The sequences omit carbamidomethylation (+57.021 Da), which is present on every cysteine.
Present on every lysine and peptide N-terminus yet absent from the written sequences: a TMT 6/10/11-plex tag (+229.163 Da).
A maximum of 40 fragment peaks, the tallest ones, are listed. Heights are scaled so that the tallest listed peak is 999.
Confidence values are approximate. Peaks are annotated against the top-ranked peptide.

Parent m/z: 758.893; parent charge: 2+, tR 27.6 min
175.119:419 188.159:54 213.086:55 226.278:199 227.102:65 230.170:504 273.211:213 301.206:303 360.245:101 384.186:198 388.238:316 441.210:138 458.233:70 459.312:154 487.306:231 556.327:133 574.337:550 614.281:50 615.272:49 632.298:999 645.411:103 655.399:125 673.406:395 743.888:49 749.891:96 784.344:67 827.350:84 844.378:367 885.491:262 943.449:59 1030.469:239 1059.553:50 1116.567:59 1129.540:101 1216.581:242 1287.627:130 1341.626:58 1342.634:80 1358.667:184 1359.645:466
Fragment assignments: y1 +R 175.119, y4 +GPE 458.233, y6 +SS 632.298, y8 +PD 844.378, y9 +V 943.449, y10 +S 1030.469, y11 +V 1129.540, y12 +S 1216.581, b1 +A 301.206, b2 +S 388.238, b3 +V 487.306, b4 +S 574.337, b5 +V 673.406, b7 +PD 885.491, b9 +SS 1059.553, b10 +G 1116.567, y3-NH3 384.186, y4-NH3 441.210, y6-H2O 614.281, y6-NH3 615.272, y8-NH3 827.350, b4-H2O 556.327, b5-H2O 655.399, a1 273.211, a2 360.245, a3 459.312, a5 645.411, precursor-H2O^2 749.891, PD internal 213.086, PE internal 227.102, whole tag 230.170
Sequences that fit:
1. ASVSVPDSSGPER: confident
Theoretical neutral mass: 1515.7732 Da; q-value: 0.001; From protein: Heterogeneous nuclear ribonucleoprotein K (HNRNPK, P61978); Protein positions: 74-86; Species: Homo sapiens; Peptide ends: one end was not made by the enzyme; Stretches of unproven order: P6-D7, P11-E12

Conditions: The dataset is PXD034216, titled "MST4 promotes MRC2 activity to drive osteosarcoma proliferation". The biological material was derived from Homo sapiens. Sample details: strain: SaOS-2; material: osteosarcoma cells; tmt mix: MST4 overexpression and empty vector control, three replicates each. The digest was prepared with trypsin. Measured on Orbitrap Fusion (HCD).